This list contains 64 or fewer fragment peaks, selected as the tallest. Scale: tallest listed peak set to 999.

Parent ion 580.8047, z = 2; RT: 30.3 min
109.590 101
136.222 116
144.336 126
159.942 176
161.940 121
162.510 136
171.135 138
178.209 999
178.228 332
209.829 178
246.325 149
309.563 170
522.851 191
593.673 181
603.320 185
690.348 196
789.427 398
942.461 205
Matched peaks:
603.320,y6
690.348,y7
789.427,y8
Candidates, best first:
1. EK(+114.04)VSGQVGSR (prob. 0.90)
Modifications: a diglycine remnant of ubiquitin on K2
Error: +0.3 ppm
Share of listed intensity explained: 19%
Bonds covered: 3 of 9
Protein match: E3 ubiquitin-protein ligase MIB1 (MIB1, Q86YT6)
Location: 795-804
Protein's organism: Homo sapiens

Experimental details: The sample was taken from Homo sapiens. Sample details: strain: HEK293T; material: cells; genotype: mysterin RING finger mutant (H4014N) overexpression; extract: K-ε-GG ubiquitin remnant peptide enrichment. Proteins were proteolysed with trypsin. Instrument = Orbitrap Fusion Lumos; fragmentation = HCD.